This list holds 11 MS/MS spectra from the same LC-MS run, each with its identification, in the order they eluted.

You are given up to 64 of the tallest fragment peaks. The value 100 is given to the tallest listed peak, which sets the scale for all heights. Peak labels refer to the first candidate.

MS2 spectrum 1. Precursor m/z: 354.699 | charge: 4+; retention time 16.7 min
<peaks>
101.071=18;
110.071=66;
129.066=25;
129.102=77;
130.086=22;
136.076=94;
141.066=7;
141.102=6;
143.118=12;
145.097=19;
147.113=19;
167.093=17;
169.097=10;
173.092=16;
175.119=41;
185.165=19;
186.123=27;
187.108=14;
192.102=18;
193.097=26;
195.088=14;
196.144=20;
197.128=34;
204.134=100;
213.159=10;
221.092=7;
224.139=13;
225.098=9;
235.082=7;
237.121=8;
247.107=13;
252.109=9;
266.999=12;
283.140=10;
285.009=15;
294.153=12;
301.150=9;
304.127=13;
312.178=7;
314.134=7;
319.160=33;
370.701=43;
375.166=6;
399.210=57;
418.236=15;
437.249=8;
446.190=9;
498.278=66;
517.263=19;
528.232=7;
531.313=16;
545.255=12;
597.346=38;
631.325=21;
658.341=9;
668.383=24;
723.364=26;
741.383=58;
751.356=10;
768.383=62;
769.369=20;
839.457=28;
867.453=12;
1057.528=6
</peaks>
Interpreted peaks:
101.07 a1
110.07 immonium H
129.10 y1-18
130.09 y1-17
147.11 y1
186.12 y2-18
187.11 y2-17
204.13 y2
224.14 b2-18
294.15 GHV internal
301.15 y3-18
319.16 y3
437.25 b4-18
446.19 NHGH internal
531.31 y5
631.33 b6-18
768.38 b7-18
769.37 b7-17
867.45 b8-18
Possible identities:
  QLVNHGHVLVDGK [90%]
Apparently also in the isolation window: AGYTAVVSHR, 3+, precursor 354.19. Ions: b2 129.07, y1 175.12, y2 312.18, y3 399.21, y4 498.28, y5 597.35, y6 668.38

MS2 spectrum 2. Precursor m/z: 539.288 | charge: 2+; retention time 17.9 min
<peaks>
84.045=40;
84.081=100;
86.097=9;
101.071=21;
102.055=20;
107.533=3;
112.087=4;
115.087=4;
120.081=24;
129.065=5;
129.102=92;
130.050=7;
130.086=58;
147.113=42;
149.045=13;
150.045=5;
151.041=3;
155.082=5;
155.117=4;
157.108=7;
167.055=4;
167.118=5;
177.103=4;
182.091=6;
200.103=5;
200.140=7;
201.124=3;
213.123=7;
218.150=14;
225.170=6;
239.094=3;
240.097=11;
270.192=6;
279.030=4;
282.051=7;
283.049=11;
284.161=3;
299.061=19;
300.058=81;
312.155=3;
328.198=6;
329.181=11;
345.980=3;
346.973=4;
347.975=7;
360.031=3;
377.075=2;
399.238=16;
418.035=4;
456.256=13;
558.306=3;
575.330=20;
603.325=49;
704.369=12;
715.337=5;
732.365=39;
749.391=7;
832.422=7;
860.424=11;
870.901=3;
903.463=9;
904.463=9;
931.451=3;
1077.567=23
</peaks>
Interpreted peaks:
84.05 immonium E-18
84.08 immonium K-17
86.10 immonium L/I
101.07 immonium Q
102.06 immonium E
112.09 immonium R-17
120.08 immonium F
129.10 y1-18
130.09 y1-17
147.11 y1
200.14 y2-18
201.12 y2-17
218.15 y2
270.19 b2
328.20 y3-18
329.18 y3-17
399.24 b3
456.26 b4
575.33 a5
603.33 b5
704.37 a6
715.34 b6-17
732.37 b6
860.42 b7
903.46 y8-18
904.46 y8-18 13C
1077.57 parent
Possible identities:
  RLEGFEQAK [99%]

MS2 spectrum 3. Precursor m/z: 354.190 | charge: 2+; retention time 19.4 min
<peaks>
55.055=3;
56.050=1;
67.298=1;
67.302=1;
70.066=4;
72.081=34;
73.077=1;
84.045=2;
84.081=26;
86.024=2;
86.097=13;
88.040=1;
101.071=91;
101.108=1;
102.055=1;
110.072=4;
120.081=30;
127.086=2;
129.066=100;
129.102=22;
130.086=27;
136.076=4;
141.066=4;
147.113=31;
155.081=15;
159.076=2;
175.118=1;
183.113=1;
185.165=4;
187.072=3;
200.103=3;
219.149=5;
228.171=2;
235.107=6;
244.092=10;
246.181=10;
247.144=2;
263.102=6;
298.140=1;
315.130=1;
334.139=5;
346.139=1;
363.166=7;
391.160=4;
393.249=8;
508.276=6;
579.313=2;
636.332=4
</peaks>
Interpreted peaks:
72.08 immonium V
84.08 immonium K-17
88.04 immonium D
101.07 a2
101.11 immonium K
120.08 immonium F
129.07 b2
129.10 y1-18
130.09 y1-17
147.11 y1
159.08 AD-28 internal
187.07 AD internal
200.10 b3
219.15 FV-28 internal
228.17 y2-18
235.11 DF-28 internal
244.09 GAD internal
246.18 y2
247.14 FV internal
263.10 DF internal
315.13 b4
334.14 ADF internal
391.16 GADF internal
393.25 y3
508.28 y4
579.31 y5
636.33 y6
Possible identities:
  AGADFVK [99%]

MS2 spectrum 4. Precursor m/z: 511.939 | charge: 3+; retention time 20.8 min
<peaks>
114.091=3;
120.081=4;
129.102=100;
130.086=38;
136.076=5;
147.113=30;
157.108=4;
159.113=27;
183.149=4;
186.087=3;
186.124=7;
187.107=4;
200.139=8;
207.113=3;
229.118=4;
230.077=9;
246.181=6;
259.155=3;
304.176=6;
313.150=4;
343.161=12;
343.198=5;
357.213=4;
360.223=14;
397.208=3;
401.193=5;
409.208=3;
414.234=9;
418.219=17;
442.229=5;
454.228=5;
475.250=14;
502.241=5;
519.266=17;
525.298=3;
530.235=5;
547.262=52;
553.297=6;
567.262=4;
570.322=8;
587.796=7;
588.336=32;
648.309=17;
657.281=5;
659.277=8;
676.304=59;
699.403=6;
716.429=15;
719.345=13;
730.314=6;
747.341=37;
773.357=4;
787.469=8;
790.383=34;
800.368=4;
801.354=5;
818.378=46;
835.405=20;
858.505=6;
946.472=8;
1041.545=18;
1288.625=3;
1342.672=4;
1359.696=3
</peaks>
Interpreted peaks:
120.08 immonium F
129.10 y1-18
130.09 y1-17
147.11 y1
200.14 AK internal
229.12 LD internal
230.08 DN internal
246.18 y2
304.18 b2
343.16 LDN internal
343.20 y3-17
357.21 KLD internal
360.22 y3
401.19 b3-17
418.22 b3
442.23 LDNV internal
475.25 y4
519.27 a4
530.24 b4-17
547.26 b4
570.32 y5-18
587.80 b10^2+
588.34 y5
648.31 a5
659.28 b5-17
676.30 b5
699.40 y6-17
716.43 y6
719.35 a6
730.31 b6-17
747.34 b6
787.47 y7
790.38 a7
800.37 b7-18
801.35 b7-17
818.38 b7
858.51 y8
946.47 b8
1041.55 b9-18
1288.63 b11
1359.70 y12-18
Possible identities:
  RFNEEAAKLDNVK [99%]

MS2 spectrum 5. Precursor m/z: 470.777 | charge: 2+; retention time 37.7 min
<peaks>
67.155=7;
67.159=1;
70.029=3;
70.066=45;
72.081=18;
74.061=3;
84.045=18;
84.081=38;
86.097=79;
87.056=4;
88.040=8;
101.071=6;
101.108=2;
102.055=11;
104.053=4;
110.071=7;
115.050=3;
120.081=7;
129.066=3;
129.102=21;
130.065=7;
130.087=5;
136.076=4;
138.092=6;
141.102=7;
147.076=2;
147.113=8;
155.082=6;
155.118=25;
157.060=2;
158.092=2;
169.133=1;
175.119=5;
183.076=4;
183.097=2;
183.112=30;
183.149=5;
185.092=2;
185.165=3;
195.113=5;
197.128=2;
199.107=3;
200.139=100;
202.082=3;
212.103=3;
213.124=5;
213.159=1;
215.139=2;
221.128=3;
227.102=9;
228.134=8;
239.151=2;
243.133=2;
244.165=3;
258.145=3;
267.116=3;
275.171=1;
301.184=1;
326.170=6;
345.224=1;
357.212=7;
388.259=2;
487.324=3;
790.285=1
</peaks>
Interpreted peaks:
70.07 immonium P
72.08 immonium V
84.05 immonium E-18
84.08 immonium K-17
86.10 immonium L/I
87.06 a1
101.07 immonium Q
101.11 immonium K
102.06 immonium E
129.10 y1-18
130.09 y1-17
147.11 y1
185.17 VL-28 internal
199.11 PE-28 internal
200.14 a2
213.16 VL internal
227.10 PE internal
228.13 b2
244.17 y4^2+
258.15 y2-17
275.17 y2
326.17 PEV internal
357.21 y6^2+
388.26 y3
487.32 y4
Possible identities:
  NLPEVLQK [98%]

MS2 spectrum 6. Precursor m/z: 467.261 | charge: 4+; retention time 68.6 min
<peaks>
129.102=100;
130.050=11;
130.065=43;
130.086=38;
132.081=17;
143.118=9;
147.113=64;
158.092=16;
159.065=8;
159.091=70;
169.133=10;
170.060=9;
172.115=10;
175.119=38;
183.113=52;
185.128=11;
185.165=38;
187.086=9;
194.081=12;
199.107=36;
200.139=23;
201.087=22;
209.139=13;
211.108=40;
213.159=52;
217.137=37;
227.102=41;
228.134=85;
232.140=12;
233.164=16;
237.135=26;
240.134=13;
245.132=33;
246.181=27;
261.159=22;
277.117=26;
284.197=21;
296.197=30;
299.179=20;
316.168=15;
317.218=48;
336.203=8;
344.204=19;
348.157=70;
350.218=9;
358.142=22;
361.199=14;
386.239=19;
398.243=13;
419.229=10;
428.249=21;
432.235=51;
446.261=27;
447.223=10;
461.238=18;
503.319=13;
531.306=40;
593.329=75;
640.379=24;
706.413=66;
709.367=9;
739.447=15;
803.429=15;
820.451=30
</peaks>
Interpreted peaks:
129.10 y1-18
130.09 y1-17
147.11 y1
185.17 a2
213.16 b2
344.20 b3
386.24 y3-18
503.32 y4
640.38 y5
739.45 y6
Possible identities:
  VLMLAEPEMLVHVEKK [90%]
Apparently also in the isolation window: LNIFEAVK, 2+, precursor 467.27. Ions: b2 228.13, y2 246.18, y3 317.22, y4 446.26, y5 593.33, y6 706.41, y7 820.45

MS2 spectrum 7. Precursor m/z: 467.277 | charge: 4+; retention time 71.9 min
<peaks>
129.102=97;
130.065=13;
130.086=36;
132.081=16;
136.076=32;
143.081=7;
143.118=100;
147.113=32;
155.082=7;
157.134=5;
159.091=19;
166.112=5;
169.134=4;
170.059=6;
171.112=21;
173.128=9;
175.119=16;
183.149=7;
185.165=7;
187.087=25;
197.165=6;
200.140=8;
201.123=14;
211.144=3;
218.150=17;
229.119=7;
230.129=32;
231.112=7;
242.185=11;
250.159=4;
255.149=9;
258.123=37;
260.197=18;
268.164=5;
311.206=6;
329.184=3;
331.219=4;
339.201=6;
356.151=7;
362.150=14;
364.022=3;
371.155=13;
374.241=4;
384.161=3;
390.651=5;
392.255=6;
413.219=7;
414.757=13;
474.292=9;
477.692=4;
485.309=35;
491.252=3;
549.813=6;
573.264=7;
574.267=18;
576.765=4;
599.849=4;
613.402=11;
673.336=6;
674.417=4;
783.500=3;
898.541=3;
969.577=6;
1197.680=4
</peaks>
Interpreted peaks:
129.10 y1-18
130.09 y1-17
143.12 a2
147.11 y1
159.09 immonium W
171.11 b2
200.14 y2-18
201.12 y2-17
218.15 y2
268.16 GPI internal
339.20 GPIA internal
392.26 y8^2+
485.31 y5
549.81 y11^2+
613.40 y6
783.50 y8
898.54 y9
969.58 y10
1197.68 y12
Possible identities:
  GLAWLKVEADGLKGPIAK [98%]

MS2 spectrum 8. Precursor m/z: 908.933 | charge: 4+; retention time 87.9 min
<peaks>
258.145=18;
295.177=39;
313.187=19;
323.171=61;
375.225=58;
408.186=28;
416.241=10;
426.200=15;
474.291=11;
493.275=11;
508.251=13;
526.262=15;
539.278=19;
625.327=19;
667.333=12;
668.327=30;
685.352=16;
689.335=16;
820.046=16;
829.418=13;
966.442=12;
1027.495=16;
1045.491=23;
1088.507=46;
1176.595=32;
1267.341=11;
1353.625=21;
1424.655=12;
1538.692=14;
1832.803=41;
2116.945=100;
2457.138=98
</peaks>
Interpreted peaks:
258.15 y2-18
375.23 y3
426.20 b5-17
474.29 y4
539.28 b6-17
667.33 b7-18
668.33 b7-17
685.35 b7
829.42 y7
966.44 y18^2+
1045.49 b11-18
1088.51 y10
1176.60 b12
1353.63 y13
1424.66 y14
1538.69 y15
1832.80 y17
2116.95 y21
2457.14 y25
Possible identities:
  QGLSGLEFSSGIPGSVGGAVYMNAGAHGSDMSHVVEK [90%]

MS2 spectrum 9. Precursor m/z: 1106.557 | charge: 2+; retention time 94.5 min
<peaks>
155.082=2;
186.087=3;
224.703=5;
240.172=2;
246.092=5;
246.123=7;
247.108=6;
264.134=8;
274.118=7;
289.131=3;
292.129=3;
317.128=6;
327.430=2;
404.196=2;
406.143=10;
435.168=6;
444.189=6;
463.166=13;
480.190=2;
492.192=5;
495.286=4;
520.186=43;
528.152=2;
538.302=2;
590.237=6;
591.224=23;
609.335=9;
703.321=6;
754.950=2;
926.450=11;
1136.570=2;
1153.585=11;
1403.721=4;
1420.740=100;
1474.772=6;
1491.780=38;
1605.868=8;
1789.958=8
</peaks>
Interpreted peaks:
155.08 PG internal
186.09 GGA internal
246.09 MGG internal
264.13 a2
274.12 b2-18
292.13 b2
317.13 MGGA internal
406.14 b3-17
463.17 b4-17
480.19 b4
520.19 b5-17
538.30 y4
590.24 b6-18
591.22 b6-17
609.34 y5
703.32 b7-18
926.45 y8
1136.57 y10-17
1153.59 y10
1403.72 y13-17
1420.74 y13
1491.78 y14
1789.96 y18
Possible identities:
  QYMGGAIAPGINISTEALYSR [90%]

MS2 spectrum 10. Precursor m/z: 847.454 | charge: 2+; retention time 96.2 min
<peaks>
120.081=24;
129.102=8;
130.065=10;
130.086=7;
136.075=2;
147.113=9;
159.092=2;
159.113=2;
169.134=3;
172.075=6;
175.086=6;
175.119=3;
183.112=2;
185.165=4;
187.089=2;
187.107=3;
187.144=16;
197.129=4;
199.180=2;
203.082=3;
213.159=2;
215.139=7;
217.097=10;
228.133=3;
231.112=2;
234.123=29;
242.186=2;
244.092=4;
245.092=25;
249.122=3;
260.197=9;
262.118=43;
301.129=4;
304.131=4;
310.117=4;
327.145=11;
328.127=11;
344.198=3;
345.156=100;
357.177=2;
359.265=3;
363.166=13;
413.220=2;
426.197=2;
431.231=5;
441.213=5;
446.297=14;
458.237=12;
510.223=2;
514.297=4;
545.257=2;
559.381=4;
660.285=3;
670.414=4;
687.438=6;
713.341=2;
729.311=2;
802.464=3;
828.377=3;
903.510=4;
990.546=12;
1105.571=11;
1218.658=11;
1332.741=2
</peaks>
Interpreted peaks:
120.08 immonium F
129.10 y1-18
130.09 y1-17
147.11 y1
159.11 SV-28 internal
185.17 VI-28 internal
187.11 SV internal
187.14 TI-28 internal
197.13 TI-18 internal
213.16 VI internal
215.14 TI internal
231.11 FT-18 internal
234.12 a2
242.19 y2-18
244.09 DQ internal
245.09 b2-17
249.12 FT internal
260.20 y2
262.12 b2
345.16 b3-18
357.18 DQL internal
359.27 y3
363.17 b3
446.30 y4
458.24 b4-18
559.38 y5
670.41 y6-17
687.44 y6
802.46 y7
903.51 y8
990.55 y9
1105.57 y10
1218.66 y11
Possible identities:
  NFTILDSTDQLSVIK [99%]

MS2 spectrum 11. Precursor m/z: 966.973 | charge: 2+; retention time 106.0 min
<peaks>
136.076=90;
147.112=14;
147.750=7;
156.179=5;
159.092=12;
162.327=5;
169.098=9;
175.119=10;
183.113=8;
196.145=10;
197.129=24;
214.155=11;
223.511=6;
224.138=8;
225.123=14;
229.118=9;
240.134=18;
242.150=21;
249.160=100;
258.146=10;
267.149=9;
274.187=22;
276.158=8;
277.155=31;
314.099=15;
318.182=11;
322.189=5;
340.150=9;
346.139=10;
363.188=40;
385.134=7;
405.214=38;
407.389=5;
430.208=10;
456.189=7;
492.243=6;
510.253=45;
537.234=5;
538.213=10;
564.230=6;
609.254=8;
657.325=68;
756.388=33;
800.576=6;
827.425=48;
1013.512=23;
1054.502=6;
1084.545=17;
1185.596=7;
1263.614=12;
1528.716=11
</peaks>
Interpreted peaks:
136.08 immonium Y
147.11 y1
159.09 immonium W
214.16 LQ-28 internal
229.12 LD internal
242.15 LQ internal
249.16 a2
258.15 y2-18
276.16 y2
277.16 b2
318.18 AVF internal
363.19 y3
405.21 b3
430.21 TAWA internal
492.24 y4-18
510.25 y4
657.33 y5
756.39 y6
827.43 y7
1013.51 y8
1084.55 y9
1185.60 y10
1528.72 y13
Possible identities:
  YLQLDDTAWAVFFSEK [99%]

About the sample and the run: Derived from Priestia megaterium NBRC 15308 = ATCC 14581. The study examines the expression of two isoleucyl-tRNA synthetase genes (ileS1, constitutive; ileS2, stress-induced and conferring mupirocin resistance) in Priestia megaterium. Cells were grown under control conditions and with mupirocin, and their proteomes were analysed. Conditions of this sample: strain: NBRC 15308 (ATCC 14581). Digestion enzyme: trypsin. Instrument of acquisition: Q Exactive.